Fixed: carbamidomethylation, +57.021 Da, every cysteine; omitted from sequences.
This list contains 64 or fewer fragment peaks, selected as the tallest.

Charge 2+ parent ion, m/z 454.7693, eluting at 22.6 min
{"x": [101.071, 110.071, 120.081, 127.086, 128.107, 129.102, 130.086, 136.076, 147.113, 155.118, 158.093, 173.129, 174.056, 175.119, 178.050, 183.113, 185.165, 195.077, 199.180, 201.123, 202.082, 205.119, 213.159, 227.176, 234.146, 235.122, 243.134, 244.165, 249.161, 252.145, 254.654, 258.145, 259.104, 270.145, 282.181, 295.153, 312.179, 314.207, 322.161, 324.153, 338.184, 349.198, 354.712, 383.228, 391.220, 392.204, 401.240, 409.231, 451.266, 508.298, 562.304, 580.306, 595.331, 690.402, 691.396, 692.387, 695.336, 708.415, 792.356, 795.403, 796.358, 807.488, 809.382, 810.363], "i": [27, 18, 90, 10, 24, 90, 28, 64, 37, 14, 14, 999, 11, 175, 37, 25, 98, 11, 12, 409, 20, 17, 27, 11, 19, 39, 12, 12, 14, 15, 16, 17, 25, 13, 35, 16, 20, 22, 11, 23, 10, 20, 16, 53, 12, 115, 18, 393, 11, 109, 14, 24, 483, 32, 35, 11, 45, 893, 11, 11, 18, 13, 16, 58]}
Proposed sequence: TVLSVPHR 0.99
Chemical formula: C40H69N13O11
Error: +0.1 ppm
Share of listed intensity explained: 80%
Cleavages seen: 7 of 7
Residues the ladder does not order: none
Annotation:
* 110.071 = Imm-H
* 158.093 = y1-NH3
* 173.129 = a2
* 175.119 = y1
* 183.113 = b2-H2O
* 185.165 = int. VL-CO
* 201.123 = b2
* 213.159 = int. VL
* 254.654 = y4(2+)
* 295.153 = y2-NH3
* 312.179 = y2
* 314.207 = b3
* 354.712 = y6(2+)
* 383.228 = b4-H2O
* 391.220 = y3-H2O
* 392.204 = y3-NH3
* 401.240 = b4
* 409.231 = y3
* 508.298 = y4
* 595.331 = y5
* 690.402 = y6-H2O
* 708.415 = y6
* 807.488 = y7

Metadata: Sample details: run type: standard. The fragmentation method was HCD. The sample consists of synthetic peptides.